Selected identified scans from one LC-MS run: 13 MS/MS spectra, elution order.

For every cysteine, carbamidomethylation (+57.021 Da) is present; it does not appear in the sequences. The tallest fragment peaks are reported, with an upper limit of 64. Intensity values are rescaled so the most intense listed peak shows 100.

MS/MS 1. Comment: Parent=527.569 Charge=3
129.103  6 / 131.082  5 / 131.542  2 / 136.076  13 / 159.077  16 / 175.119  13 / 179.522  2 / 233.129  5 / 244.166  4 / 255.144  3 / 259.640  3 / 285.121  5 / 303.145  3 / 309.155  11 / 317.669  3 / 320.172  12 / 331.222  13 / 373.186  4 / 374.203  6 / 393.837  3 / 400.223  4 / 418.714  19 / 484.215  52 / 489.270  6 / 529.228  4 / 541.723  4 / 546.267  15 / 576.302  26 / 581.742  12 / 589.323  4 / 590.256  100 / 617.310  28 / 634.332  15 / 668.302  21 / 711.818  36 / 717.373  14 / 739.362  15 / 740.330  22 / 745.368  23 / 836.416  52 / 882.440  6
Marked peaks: {"175.119": "y1 +R", "331.222": "y2 +R", "484.215": "y7++", "541.723": "y8++ +D", "590.256": "y9++ +P", "668.302": "y11++ +GV", "711.818": "y12++ +S", "740.330": "y13++ +G", "159.077": "b2 +TG", "581.742": "y9-NH3++", "285.121": "b4-H2O", "131.082": "a2", "136.076": "immonium Y"}
Peptide call: TGSGVPDYQDDDRR (prob. 0.99)
Looks chimeric with: YRPEAQPYSSTGPK (3+), giving y2 244.166, b2 320.172, y5 489.270, b4 546.267, y6 576.302, b5 617.310, y7 739.362, b6 745.368, y8 836.416

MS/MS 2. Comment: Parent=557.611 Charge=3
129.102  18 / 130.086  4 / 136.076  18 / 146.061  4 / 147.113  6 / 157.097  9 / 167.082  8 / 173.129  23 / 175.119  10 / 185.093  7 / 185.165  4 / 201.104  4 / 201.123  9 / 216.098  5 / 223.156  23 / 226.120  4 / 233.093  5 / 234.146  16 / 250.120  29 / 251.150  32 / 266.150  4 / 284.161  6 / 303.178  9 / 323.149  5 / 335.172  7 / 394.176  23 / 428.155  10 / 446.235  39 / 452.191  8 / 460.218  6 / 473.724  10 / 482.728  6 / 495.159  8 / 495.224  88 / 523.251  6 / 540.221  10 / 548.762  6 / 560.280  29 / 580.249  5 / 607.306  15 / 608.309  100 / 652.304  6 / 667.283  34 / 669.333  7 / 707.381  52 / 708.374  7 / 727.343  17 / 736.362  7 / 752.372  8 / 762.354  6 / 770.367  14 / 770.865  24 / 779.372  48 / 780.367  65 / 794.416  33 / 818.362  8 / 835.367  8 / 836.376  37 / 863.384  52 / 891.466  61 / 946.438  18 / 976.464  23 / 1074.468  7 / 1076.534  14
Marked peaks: {"147.113": "y1 +K", "234.146": "y2 +S", "394.176": "y3 +C", "495.224": "y4 +T", "608.309": "y5 +I", "707.381": "y6 +V", "794.416": "y7 +S", "891.466": "y8 +P", "446.235": "y8++", "1076.534": "y10 +GQ", "607.306": "y11++ +H", "779.372": "y14++ +SQE", "201.123": "b2 +LS", "652.304": "b6", "780.367": "b7 +Q", "482.728": "b9++ +PS", "129.102": "y1-H2O", "130.086": "y1-NH3", "727.343": "y13-NH3++", "770.367": "y14-H2O++", "770.865": "y14-NH3++", "762.354": "b7-H2O", "946.438": "b9-H2O", "473.724": "b9-H2O++", "523.251": "b10-H2O++", "173.129": "a2", "752.372": "a7", "157.097": "PS-CO internal", "167.082": "PS-H2O internal", "185.093": "PS internal", "216.098": "SQ internal", "226.120": "QP internal", "266.150": "PSV-H2O internal", "284.161": "PSV internal", "323.149": "HGQ internal", "452.191": "QEHG internal"}
Peptide call: LSQEHGQPSVITCSK (prob. 0.99)

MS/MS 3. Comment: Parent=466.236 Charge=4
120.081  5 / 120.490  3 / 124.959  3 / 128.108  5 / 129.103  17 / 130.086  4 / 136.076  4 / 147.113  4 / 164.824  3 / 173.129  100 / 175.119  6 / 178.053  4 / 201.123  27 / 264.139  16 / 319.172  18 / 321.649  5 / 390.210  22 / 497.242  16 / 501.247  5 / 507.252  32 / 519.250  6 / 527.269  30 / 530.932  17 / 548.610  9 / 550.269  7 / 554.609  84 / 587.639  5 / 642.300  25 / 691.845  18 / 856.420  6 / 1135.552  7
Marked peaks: {"175.119": "y1 +R", "319.172": "y3 +SG", "390.210": "y4 +A", "527.269": "y5 +H", "264.139": "y5++", "642.300": "y6 +D", "321.649": "y6++", "691.845": "y13++", "507.252": "y14+++ +H", "530.932": "y15+++ +A", "554.609": "y16+++ +A", "587.639": "y17+++ +V", "201.123": "b2 +TV", "519.250": "y10-NH3++", "173.129": "a2"}
Peptide call: TVAAHGDRDALIDHASGR (prob. 0.99)

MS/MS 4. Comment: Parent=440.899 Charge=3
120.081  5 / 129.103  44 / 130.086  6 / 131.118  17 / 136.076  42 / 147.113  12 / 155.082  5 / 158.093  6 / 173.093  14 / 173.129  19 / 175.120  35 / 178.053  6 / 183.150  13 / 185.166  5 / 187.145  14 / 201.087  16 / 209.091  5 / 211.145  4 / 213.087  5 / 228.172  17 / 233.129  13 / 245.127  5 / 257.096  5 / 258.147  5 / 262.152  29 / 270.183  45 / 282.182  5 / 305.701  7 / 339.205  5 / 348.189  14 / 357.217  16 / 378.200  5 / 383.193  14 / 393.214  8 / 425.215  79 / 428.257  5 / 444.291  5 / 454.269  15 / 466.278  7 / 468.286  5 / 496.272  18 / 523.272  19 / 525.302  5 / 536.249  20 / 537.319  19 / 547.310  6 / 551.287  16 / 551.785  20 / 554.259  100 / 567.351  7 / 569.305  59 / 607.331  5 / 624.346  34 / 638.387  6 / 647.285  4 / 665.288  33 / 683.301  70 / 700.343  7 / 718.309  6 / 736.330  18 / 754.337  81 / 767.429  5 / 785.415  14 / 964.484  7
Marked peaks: {"175.120": "y1 +R", "262.152": "y2 +S", "425.215": "y3 +Y", "554.259": "y4 +E", "683.301": "y5 +E", "754.337": "y6 +A", "964.484": "y8 +PI", "228.172": "b2 +VK", "357.217": "b3 +E", "454.269": "b4 +P", "567.351": "b5 +I", "638.387": "b6 +A", "767.429": "b7 +E", "158.093": "y1-NH3", "245.127": "y2-NH3", "536.249": "y4-H2O", "665.288": "y5-H2O", "736.330": "y6-H2O", "211.145": "b2-NH3", "339.205": "b3-H2O", "173.093": "AE-CO internal", "201.087": "AE internal", "258.147": "KE internal", "282.182": "PIA internal", "468.286": "KEPI internal", "136.076": "immonium Y"}
Peptide call: VKEPIAEEYSR (prob. 0.99)

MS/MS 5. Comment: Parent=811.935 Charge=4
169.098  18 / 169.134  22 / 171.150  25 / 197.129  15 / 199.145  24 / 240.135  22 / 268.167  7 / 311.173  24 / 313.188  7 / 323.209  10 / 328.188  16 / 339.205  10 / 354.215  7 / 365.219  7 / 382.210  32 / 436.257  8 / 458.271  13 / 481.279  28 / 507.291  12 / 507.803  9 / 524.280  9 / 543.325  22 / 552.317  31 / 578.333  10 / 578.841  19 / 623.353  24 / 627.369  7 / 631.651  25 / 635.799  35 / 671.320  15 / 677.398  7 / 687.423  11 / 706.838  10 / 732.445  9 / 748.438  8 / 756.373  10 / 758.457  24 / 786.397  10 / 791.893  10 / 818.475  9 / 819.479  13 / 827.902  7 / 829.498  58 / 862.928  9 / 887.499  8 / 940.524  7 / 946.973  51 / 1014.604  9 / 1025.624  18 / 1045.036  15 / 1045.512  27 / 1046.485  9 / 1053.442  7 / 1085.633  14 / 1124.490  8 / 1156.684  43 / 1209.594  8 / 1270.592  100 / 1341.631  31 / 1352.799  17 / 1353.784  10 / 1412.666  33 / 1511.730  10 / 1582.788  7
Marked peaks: {"786.397": "y7", "1270.592": "y12", "635.799": "y12++", "1341.631": "y13 +A", "671.320": "y13++", "1412.666": "y14 +A", "706.838": "y14++", "1511.730": "y15 +V", "756.373": "y15++", "1582.788": "y16 +A", "791.893": "y16++", "862.928": "y18++ +AA", "946.973": "y20++ +PA", "631.651": "y20+++", "1045.036": "y22++ +PV", "199.145": "b2 +VV", "328.188": "b3 +E", "818.475": "b8", "458.271": "b9++ +P", "1014.604": "b10 +V", "507.803": "b10++", "1085.633": "b11 +A", "543.325": "b11++", "1156.684": "b12 +A", "578.841": "b12++", "627.369": "b13++ +P", "1352.799": "b14 +V", "365.219": "b7-H2O++", "171.150": "a2", "169.098": "PA internal", "169.134": "PV-CO internal", "197.129": "PV internal", "240.135": "AAP internal", "268.167": "APV internal", "311.173": "PAAA internal", "313.188": "AAAV internal", "323.209": "PPK internal", "339.205": "APVA internal", "382.210": "PAAAA internal", "436.257": "PAPVA internal", "481.279": "PAAAAV internal"}
Peptide call: VVEPPKPAPVAAPVPAAAAVAAPQSGDTHMQAAK (prob. 0.90)

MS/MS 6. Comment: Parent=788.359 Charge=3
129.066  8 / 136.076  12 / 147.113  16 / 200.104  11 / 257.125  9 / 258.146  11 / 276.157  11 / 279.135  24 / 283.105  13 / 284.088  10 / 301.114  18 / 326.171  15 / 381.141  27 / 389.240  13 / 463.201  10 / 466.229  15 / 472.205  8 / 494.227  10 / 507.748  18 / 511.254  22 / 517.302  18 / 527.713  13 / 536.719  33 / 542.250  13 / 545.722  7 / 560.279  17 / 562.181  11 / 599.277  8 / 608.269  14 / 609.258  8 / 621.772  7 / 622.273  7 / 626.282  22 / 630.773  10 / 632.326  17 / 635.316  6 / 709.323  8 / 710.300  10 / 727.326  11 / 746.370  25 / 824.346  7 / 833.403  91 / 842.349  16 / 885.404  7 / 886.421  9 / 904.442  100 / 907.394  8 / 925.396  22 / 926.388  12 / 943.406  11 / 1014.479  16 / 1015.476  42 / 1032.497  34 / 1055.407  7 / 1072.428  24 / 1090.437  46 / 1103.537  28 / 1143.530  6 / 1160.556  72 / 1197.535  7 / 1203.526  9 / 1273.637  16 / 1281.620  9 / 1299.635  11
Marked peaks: {"147.113": "y1 +K", "276.157": "y2 +E", "389.240": "y3 +L", "517.302": "y4 +Q", "632.326": "y5 +D", "746.370": "y6 +N", "833.403": "y7 +S", "904.442": "y8 +A", "1032.497": "y9 +Q", "1103.537": "y10 +A", "1160.556": "y11 +G", "1273.637": "y12 +I", "301.114": "b3 +QGD", "511.254": "b5 +PL", "626.282": "b6 +D", "727.326": "b7 +T", "842.349": "b8 +D", "943.406": "b9 +T", "1090.437": "b10 +M(ox)", "1203.526": "b11 +I", "258.146": "y2-H2O", "886.421": "y8-H2O", "1014.479": "y9-H2O", "1015.476": "y9-NH3", "507.748": "y9-H2O++", "1143.530": "y11-NH3", "283.105": "b3-H2O", "284.088": "b3-NH3", "381.141": "b4-NH3", "494.227": "b5-NH3", "608.269": "b6-H2O", "609.258": "b6-NH3", "709.323": "b7-H2O", "710.300": "b7-NH3", "824.346": "b8-H2O", "925.396": "b9-H2O", "926.388": "b9-NH3", "1072.428": "b10-H2O", "129.066": "GA internal", "200.104": "AQ internal", "257.125": "GAQ internal", "326.171": "DPL internal", "542.250": "PLDTD internal"}
Peptide call: QGDPLDTDTM(ox)IGAQASNDQLEK (prob. 0.99)

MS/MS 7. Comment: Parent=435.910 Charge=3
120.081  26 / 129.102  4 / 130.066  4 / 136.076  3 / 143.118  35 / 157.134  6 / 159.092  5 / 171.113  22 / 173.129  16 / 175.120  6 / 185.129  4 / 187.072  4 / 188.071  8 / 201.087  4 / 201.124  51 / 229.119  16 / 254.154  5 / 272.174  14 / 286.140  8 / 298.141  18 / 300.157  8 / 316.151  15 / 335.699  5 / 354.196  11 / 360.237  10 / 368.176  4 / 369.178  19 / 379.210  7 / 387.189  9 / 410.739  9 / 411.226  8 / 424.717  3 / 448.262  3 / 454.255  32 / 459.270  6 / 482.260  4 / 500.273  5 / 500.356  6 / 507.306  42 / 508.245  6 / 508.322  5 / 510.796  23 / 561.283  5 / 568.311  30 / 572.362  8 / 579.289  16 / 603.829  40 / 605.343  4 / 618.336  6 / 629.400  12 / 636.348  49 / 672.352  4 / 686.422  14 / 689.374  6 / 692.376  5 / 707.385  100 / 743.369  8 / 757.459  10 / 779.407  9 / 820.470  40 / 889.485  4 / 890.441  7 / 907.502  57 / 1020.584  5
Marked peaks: {"360.237": "y3 +GRK", "507.306": "y4 +F", "254.154": "y4++", "636.348": "y5 +E", "707.385": "y6 +A", "354.196": "y6++", "820.470": "y7 +L", "410.739": "y7++", "907.502": "y8 +S", "454.255": "y8++", "1020.584": "y9 +L", "510.796": "y9++", "568.311": "y10++ +D", "379.210": "y10+++", "603.829": "y11++ +A", "171.113": "b2 +VA", "286.140": "b3 +D", "129.102": "y1-H2O", "618.336": "y5-H2O", "689.374": "y6-H2O", "889.485": "y8-H2O", "143.118": "a2", "157.134": "LA-CO internal", "173.129": "LS-CO internal", "185.129": "LA internal", "187.072": "AD internal", "201.087": "AE internal", "201.124": "LS internal", "229.119": "DL internal", "298.141": "DLS-H2O internal", "300.157": "ADL internal", "316.151": "DLS internal", "387.189": "ADLS internal", "120.081": "immonium F"}
Peptide call: VADLSLAEFGRK (prob. 0.99)

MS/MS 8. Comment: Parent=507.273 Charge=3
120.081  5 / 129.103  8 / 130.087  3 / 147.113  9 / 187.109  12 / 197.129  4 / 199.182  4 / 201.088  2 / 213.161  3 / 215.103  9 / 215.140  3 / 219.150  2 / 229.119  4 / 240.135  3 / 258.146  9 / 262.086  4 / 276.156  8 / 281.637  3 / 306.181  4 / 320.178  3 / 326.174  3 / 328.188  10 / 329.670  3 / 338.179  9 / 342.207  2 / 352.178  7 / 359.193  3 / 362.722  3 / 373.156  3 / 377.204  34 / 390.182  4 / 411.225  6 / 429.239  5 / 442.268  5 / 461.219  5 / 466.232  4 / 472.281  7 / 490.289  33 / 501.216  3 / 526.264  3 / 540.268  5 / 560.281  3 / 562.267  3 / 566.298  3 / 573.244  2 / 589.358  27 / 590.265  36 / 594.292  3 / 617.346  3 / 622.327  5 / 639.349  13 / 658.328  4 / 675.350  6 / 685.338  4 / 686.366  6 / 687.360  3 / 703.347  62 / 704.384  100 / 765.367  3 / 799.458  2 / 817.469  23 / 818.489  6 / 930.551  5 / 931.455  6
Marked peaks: {"147.113": "y1 +K", "276.156": "y2 +E", "377.204": "y3 +T", "490.289": "y4 +L", "589.358": "y5 +V", "704.384": "y6 +D", "817.469": "y7 +I", "930.551": "y8 +L", "262.086": "b2 +M(ox)N", "390.182": "b3 +K", "461.219": "b4 +A", "590.265": "b5 +E", "703.347": "b6 +L", "352.178": "b6++", "931.455": "b8 +ID", "466.232": "b8++", "687.360": "b12++", "129.103": "y1-H2O", "130.087": "y1-NH3", "258.146": "y2-H2O", "359.193": "y3-H2O", "472.281": "y4-H2O", "799.458": "y7-H2O", "373.156": "b3-NH3", "526.264": "b5-CH4SO", "639.349": "b6-CH4SO", "685.338": "b6-H2O", "562.267": "a5", "675.350": "a6", "187.109": "DV-CO internal", "197.129": "LT-H2O internal", "201.088": "AE internal", "213.161": "VL internal", "215.103": "DV internal", "215.140": "LT internal", "229.119": "ID internal", "328.188": "IDV internal", "429.239": "DVLT internal", "442.268": "KAEL internal"}
Peptide call: M(ox)NKAELIDVLTEK (prob. 0.99)

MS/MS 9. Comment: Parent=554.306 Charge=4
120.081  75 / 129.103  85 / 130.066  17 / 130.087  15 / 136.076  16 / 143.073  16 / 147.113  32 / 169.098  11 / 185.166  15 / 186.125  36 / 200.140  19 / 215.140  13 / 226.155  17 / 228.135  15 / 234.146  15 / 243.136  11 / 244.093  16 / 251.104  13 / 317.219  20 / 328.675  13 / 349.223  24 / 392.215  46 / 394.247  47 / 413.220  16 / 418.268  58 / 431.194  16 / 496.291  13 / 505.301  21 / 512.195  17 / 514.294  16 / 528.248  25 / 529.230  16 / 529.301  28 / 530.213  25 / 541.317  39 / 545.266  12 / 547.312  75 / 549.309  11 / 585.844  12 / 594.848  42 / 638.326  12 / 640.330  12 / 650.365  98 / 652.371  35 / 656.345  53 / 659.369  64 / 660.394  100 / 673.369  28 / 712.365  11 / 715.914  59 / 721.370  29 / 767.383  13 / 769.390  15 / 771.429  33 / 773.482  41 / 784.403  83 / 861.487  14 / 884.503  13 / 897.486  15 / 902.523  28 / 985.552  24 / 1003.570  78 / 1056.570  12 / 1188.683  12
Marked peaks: {"147.113": "y1 +K", "317.219": "y3 +GI", "418.268": "y4 +T", "547.312": "y5 +E", "660.394": "y6 +L", "773.482": "y7 +I", "902.523": "y8 +E", "1003.570": "y9 +T", "1188.683": "y11 +GK", "594.848": "y11++", "659.369": "y12++ +E", "715.914": "y13++ +L", "226.155": "b2 +KP", "394.247": "b4 +PA", "541.317": "b5 +F", "656.345": "b6 +D", "328.675": "b6++", "784.403": "b7 +Q", "897.486": "b8 +L", "721.370": "b13++", "129.103": "y1-H2O", "130.087": "y1-NH3", "529.301": "y5-H2O", "884.503": "y8-H2O", "985.552": "y9-H2O", "585.844": "y11-H2O++", "650.365": "y12-H2O++", "771.429": "y14-NH3++", "638.326": "b6-H2O", "767.383": "b7-NH3", "712.365": "b13-H2O++", "169.098": "PA internal", "186.125": "GK internal", "215.140": "LE-CO internal", "243.136": "LE internal", "244.093": "DQ internal", "413.220": "PPAF internal", "431.194": "PAFD internal", "528.248": "PPAFD internal", "120.081": "immonium F"}
Peptide call: KPPAFDQLEGKTEILETGIK (prob. 0.99)

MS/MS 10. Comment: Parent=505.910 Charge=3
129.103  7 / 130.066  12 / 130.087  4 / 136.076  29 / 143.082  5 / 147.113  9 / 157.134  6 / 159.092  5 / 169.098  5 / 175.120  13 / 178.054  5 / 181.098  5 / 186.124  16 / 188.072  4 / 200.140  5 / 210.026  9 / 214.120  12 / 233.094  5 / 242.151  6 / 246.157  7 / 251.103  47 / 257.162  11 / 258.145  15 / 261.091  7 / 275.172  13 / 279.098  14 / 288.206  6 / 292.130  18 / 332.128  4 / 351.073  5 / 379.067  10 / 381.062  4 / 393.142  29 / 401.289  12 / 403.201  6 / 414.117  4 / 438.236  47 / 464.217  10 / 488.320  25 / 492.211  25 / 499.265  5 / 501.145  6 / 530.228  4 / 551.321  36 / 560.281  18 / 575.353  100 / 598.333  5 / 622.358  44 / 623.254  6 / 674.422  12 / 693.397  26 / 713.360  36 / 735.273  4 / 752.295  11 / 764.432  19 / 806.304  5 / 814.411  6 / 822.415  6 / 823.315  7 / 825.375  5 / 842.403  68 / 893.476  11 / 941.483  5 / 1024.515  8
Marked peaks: {"147.113": "y1 +K", "275.172": "y2 +Q", "438.236": "y3 +Y", "551.321": "y4 +L", "622.358": "y5 +A", "693.397": "y6 +A", "764.432": "y7 +A", "893.476": "y8 +E", "1024.515": "y9 +M", "279.098": "b2 +DY", "393.142": "b3 +N", "492.211": "b4 +V", "623.254": "b5 +M", "752.295": "b6 +E", "129.103": "y1-H2O", "130.087": "y1-NH3", "257.162": "y2-H2O", "258.145": "y2-NH3", "261.091": "b2-H2O", "735.273": "b6-NH3", "806.304": "b7-NH3", "251.103": "a2", "464.217": "a4", "143.082": "AA internal", "186.124": "NV-CO internal", "214.120": "NV internal", "292.130": "YQ internal", "332.128": "MEA internal", "136.076": "immonium Y"}
Peptide call: DYNVMEAAALYQK (prob. 0.99)
Looks chimeric with: NLRDVDEVSSLLR (3+), giving y1 175.120, y2 288.206, y3 401.289, y4 488.320, b4 499.265, y5 575.353, b5 598.333, y6 674.422, b6 713.360, b7 842.403

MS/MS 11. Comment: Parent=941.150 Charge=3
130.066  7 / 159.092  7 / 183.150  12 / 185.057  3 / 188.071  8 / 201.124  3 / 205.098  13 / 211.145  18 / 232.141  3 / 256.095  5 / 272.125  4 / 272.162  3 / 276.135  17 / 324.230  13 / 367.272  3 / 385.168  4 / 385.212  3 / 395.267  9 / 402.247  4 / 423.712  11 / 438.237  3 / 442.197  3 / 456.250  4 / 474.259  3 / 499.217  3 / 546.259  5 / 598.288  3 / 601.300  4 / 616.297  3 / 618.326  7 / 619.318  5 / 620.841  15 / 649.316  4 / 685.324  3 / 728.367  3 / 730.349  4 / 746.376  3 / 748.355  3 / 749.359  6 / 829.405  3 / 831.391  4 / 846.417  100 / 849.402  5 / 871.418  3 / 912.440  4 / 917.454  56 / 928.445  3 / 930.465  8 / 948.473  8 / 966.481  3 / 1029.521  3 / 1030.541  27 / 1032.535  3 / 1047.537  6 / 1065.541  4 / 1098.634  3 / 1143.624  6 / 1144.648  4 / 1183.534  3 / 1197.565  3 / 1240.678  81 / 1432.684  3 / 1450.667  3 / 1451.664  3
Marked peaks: {"232.141": "y2 +GR", "402.247": "y4 +VA", "618.326": "y6 +SE", "749.359": "y7 +M", "846.417": "y8 +P", "423.712": "y8++", "917.454": "y9 +A", "1030.541": "y10 +L", "1143.624": "y11 +L", "1240.678": "y12 +P", "620.841": "y12++", "474.259": "b5", "966.481": "b9", "1065.541": "b10 +V", "601.300": "y6-NH3", "272.125": "b3-H2O", "385.212": "b4-H2O", "456.250": "b5-H2O", "748.355": "b7-H2O", "849.402": "b8-H2O", "948.473": "b9-H2O", "1047.537": "b10-H2O", "1450.667": "b15-H2O", "183.150": "LP-CO internal", "201.124": "SI internal", "211.145": "LP internal", "272.162": "SIA internal", "324.230": "LPL internal", "395.267": "PLLA internal", "1451.664": "b15-H2O M+1"}
Peptide call: TTSIAYETVVGSDGSLPLLAPMSEVAGR (prob. 0.90)

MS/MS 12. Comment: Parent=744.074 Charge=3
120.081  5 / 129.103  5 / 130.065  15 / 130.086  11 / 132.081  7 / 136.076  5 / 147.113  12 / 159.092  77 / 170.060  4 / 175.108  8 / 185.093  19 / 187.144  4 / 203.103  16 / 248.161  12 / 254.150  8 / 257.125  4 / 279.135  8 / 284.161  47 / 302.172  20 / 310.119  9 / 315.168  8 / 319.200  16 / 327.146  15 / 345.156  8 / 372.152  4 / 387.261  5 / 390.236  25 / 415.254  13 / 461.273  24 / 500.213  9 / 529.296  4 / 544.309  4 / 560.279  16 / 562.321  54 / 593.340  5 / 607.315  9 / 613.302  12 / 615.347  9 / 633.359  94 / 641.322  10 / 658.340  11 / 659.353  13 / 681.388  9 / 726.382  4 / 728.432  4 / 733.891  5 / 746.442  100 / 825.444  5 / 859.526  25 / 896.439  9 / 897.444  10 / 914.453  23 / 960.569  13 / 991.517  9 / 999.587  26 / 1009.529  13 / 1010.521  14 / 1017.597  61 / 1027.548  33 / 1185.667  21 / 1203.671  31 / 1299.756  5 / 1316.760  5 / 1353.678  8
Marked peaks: {"147.113": "y1 +K", "248.161": "y2 +T", "319.200": "y3 +A", "390.236": "y4 +A", "461.273": "y5 +A", "562.321": "y6 +T", "633.359": "y7 +A", "746.442": "y8 +L", "859.526": "y9 +L", "960.569": "y10 +T", "1017.597": "y11 +G", "1203.671": "y12 +W", "1316.760": "y13 +L", "203.103": "b2 +TT", "302.172": "b3 +V", "415.254": "b4 +L", "529.296": "b5 +N", "658.340": "b6 +E", "914.453": "b8 +QQ", "1027.548": "b9 +L", "129.103": "y1-H2O", "130.086": "y1-NH3", "544.309": "y6-H2O", "615.347": "y7-H2O", "728.432": "y8-H2O", "999.587": "y11-H2O", "1185.667": "y12-H2O", "593.340": "y12-H2O++", "185.093": "b2-H2O", "284.161": "b3-H2O", "641.322": "b6-NH3", "896.439": "b8-H2O", "1009.529": "b9-H2O", "1010.521": "b9-NH3", "1353.678": "b12-H2O", "175.108": "a2", "387.261": "a4", "257.125": "QQ internal", "315.168": "ATAA internal", "327.146": "WGT-H2O internal", "345.156": "WGT internal", "372.152": "NEQ internal", "500.213": "NEQQ internal", "159.092": "immonium W", "897.444": "b8-H2O M+1"}
Peptide call: TTVLNEQQLWGTLLATAAATK (prob. 0.99)

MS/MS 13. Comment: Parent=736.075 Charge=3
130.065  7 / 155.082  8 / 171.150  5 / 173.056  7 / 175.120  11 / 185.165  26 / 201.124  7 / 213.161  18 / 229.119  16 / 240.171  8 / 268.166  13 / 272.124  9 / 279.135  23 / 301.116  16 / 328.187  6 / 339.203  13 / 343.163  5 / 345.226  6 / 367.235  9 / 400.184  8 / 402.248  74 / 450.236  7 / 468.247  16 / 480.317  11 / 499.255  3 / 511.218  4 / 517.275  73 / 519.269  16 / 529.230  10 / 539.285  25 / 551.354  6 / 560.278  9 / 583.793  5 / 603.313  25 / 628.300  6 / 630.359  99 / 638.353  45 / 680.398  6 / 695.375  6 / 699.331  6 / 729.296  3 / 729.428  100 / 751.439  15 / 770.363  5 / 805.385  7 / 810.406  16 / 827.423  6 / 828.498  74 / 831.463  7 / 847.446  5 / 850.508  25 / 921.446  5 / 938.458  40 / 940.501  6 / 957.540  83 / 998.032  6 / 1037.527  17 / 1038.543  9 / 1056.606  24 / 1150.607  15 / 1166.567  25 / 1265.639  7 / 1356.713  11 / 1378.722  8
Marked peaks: {"175.120": "y1 +R", "345.226": "y3 +GI", "402.248": "y4 +G", "517.275": "y5 +D", "630.359": "y6 +L", "729.428": "y7 +V", "828.498": "y8 +V", "957.540": "y9 +E", "1056.606": "y10 +V", "1356.713": "y13 +GDQ", "213.161": "b2 +VL", "367.235": "b4 +PG", "480.317": "b5 +I", "551.354": "b6 +A", "680.398": "b7 +E", "751.439": "b8 +A", "850.508": "b9 +V", "1150.607": "b12 +GDQ", "1378.722": "b14 +VE", "185.165": "a2", "155.082": "PG internal", "173.056": "GD internal", "201.124": "VE-CO internal", "229.119": "VE internal", "268.166": "LPG internal", "272.124": "AEA internal", "301.116": "GDQ internal", "328.187": "VEV internal", "339.203": "PGIA internal", "343.163": "DQV internal", "400.184": "VGDQ internal", "468.247": "PGIAE internal", "539.285": "PGIAEA internal"}
Peptide call: VLPGIAEAVGDQVEVVLDGGIR (prob. 0.99)

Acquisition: Protein cleavage by trypsin. Instrument: Q Exactive, HCD.